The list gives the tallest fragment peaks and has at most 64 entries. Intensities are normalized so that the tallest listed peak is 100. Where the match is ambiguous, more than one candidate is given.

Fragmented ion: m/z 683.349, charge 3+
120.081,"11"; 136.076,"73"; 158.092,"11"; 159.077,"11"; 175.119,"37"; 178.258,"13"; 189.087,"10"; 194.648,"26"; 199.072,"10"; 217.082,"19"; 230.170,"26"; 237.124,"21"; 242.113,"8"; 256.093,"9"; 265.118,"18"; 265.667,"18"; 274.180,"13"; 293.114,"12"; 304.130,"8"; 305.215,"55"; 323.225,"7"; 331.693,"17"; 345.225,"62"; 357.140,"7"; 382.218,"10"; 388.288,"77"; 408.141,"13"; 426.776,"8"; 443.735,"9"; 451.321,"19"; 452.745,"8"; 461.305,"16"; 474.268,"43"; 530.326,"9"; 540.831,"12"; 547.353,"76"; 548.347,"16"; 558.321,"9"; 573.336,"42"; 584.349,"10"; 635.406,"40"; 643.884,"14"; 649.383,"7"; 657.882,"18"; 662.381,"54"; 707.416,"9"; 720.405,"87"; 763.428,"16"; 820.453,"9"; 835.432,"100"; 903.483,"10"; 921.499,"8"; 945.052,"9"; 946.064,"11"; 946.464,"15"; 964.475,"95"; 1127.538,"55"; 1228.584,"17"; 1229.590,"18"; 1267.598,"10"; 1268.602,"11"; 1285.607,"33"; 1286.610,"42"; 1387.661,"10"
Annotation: imm F = 120.081, imm Y = 136.076, y1-NH3 = 158.092, internal TG = 159.077, y1 = 175.119, internal DT-CO = 189.087, internal DT-H2O = 199.072, internal DT = 217.082, internal TY-CO = 237.124, internal TY = 265.118, b2-NH3²⁺ = 265.667, b2²⁺ = 274.180, internal YE = 293.114, whole tag = 305.215, b3²⁺ = 331.693, y3 = 345.225, b4²⁺ = 382.218, internal YED = 408.141, y4 = 474.268, b2-NH3 = 530.326, b2 = 547.353, y5 = 573.336, internal K[TMTpro]DT = 649.383, b3 = 662.381, y6 = 720.405, b4 = 763.428, b5 = 820.453, y7 = 835.432, b6-H2O = 903.483, b6 = 921.499, y8-H2O = 946.464, y8 = 964.475, y9 = 1127.538, y10 = 1228.584, y10 M+1 = 1229.590, y11-H2O = 1267.598, y11-H2O M+1 = 1268.602, y11 = 1285.607, y11 M+1 = 1286.610
Match: NK[TMTpro]DTGTYEDFVEGLR (prob. 99%)
Bond coverage: 12 of 14; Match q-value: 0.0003; Source protein: Myosin light chain 3 (Myl3, P09542); Position in protein: 133-147; Precursor neutral mass: 2047.025 Da

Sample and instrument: organism=Mus musculus. Digestion: trypsin. Instrument: Orbitrap Fusion Lumos; fragmentation: HCD.